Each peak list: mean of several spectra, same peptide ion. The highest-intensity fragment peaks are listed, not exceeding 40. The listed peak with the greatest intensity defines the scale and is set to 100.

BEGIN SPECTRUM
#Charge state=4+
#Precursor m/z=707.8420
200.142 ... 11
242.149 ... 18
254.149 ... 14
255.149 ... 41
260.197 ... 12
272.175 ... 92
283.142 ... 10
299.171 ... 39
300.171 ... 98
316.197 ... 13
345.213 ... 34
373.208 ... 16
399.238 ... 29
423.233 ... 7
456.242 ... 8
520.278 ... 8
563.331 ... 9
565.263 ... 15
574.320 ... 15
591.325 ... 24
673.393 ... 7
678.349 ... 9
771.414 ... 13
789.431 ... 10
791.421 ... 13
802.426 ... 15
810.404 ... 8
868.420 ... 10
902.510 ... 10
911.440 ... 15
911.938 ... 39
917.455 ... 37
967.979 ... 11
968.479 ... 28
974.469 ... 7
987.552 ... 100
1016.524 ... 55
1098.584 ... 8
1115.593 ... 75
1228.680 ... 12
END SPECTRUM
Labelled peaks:
y3: 373.208
y4: 520.278
y7: 917.455
y8: 974.469
b5: 591.325
b7: 789.431
b8: 902.510
b7-H2O: 771.414
a5: 563.331
Matches:
1) RTYGLPTIVTNC[Carbamidomethyl]SNNYGPYHFPEK - good
PTMs: carbamidomethylation on C12
Elemental formula: C127H186N34O38S
Intensity explained: 13%
Protein match: dTDP-glucose 4,6-dehydratase 1 (rfbB, P37759)
Species: Escherichia coli

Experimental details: Material from Escherichia coli was analysed. Spectra were acquired by HCD fragmentation.